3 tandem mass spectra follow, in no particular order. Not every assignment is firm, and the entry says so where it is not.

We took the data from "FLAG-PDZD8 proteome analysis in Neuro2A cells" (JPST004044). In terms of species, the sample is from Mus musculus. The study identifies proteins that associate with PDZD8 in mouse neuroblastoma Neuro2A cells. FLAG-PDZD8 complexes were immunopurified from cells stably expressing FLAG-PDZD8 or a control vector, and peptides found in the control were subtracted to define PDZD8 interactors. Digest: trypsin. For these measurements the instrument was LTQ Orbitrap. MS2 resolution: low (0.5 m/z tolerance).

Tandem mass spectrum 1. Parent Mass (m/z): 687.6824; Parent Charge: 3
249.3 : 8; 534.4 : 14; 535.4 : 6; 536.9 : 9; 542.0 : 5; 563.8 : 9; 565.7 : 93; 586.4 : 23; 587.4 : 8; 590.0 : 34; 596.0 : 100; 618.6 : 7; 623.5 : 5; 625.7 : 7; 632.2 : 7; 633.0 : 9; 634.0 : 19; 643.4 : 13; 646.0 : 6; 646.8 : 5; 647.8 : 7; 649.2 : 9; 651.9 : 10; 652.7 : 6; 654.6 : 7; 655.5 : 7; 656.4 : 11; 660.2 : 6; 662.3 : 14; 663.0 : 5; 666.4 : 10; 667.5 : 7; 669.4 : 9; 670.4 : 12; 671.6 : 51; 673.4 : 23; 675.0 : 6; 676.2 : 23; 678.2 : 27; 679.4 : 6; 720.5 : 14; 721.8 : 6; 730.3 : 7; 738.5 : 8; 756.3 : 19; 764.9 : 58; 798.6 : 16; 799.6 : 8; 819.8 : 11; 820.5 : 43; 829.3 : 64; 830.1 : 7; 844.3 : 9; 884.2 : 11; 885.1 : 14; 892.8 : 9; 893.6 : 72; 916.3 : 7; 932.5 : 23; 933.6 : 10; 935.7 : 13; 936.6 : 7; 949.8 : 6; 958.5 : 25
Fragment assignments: 586.4 is y_5, 798.6 is y_7 +IV, 935.7 is y_8 +H, 565.7 is y_9 2+ +H[Carbamidomethyl], 671.6 is y_11 2+ +PD, 829.3 is y_14 2+ +EGE, 596.0 is y_15 3+ +K, 534.4 is b_4, 720.5 is b_6 +GE, 932.5 is b_8 +PD, 563.8 is b_9 2+ +H[Carbamidomethyl], 738.5 is b_12 2+ +HIV, 844.3 is b_14 2+ +PN, 249.3 is a_2, 535.4 is b_4 13C, 587.4 is y_5 13C, 933.6 is b_8 13C, 936.6 is y_8 13C
Hits:
#1 YLKEGEPDH[Carbamidomethyl]HIVPNVEK	70%
#2 YLKEGEPD[Carbamidomethyl]HHIVPNVEK	10%
#3 YLKEGEPDHH[Carbamidomethyl]IVPNVEK	10%

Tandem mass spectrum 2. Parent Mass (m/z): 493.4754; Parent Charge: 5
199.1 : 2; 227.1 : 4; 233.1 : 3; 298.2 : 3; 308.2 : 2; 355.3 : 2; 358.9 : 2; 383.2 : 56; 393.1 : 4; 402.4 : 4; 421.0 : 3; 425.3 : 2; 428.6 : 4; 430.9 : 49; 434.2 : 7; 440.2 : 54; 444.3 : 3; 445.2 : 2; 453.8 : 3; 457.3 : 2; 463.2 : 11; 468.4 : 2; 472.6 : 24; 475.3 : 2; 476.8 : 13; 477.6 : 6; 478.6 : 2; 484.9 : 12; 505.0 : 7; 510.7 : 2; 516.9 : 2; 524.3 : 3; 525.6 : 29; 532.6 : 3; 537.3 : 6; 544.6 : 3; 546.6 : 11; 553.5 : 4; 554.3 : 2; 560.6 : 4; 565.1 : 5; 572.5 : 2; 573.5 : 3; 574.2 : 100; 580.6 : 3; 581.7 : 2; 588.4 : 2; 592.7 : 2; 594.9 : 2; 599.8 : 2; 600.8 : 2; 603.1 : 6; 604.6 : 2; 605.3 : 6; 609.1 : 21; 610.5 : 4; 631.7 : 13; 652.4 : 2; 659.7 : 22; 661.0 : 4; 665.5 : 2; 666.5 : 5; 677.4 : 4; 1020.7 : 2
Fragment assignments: 444.3 is y_4, 476.8 is y_9 2+, 525.6 is y_10 2+ +P, 574.2 is y_11 2+ +P, 383.2 is y_11 3+, 227.1 is b_2 +PE, 298.2 is b_3 +A, 524.3 is b_5 +PE, 652.4 is b_6 +K, 546.6 is b_10 2+, 659.7 is b_12 2+ +LL, 440.2 is b_12 3+, 472.6 is b_13 3+ +P, 631.7 is b_18 3+, 199.1 is a_2
Hits:
#1 PEAPEKPDKVLLPPPPADKPAEK	99%

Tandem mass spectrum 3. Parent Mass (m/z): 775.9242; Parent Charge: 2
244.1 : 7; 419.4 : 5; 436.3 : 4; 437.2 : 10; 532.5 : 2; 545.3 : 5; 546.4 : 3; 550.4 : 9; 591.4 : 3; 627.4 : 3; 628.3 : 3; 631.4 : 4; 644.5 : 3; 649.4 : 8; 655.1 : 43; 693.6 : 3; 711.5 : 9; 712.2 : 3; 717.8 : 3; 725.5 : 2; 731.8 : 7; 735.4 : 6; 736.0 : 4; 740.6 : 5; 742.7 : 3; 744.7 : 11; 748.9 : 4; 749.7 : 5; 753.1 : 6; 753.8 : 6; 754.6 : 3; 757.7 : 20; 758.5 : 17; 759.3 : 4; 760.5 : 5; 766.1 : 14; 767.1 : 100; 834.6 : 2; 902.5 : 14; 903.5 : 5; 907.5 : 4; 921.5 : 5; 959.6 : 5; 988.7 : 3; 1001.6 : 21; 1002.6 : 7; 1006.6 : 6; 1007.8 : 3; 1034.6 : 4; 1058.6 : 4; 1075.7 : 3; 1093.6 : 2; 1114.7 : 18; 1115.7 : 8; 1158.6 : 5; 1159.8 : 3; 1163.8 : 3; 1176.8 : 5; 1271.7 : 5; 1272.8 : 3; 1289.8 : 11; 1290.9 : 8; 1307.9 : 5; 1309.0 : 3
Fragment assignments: 244.1 is y_2 +PK, 545.3 is y_5 +STL, 644.5 is y_6 +V, 902.5 is y_8 +EE, 1001.6 is y_9 +V, 1114.7 is y_10 +L, 655.1 is y_11 2+ +H[Carbamidomethyl], 711.5 is y_12 2+ +L, 437.2 is b_3 +ELH[Carbamidomethyl], 550.4 is b_4 +L, 649.4 is b_5 +V, 907.5 is b_7 +EE, 1006.6 is b_8 +V, 1093.6 is b_9 +S, 1307.9 is b_11 +TL, 627.4 is y_6-NH3, 419.4 is b_3-H2O, 631.4 is b_5-H2O, 760.5 is b_6-H2O, 1075.7 is b_9-H2O, 1289.8 is b_11-H2O, 767.1 is parent-H2O 2+, 903.5 is y_8 13C, 1002.6 is y_9 13C, 1007.8 is b_8 13C, 1115.7 is y_10 13C, 1290.9 is b_11-H2O 13C, 1309.0 is b_11 13C
Hits:
#1 ELH[Carbamidomethyl]LVEEVSTLPK	90%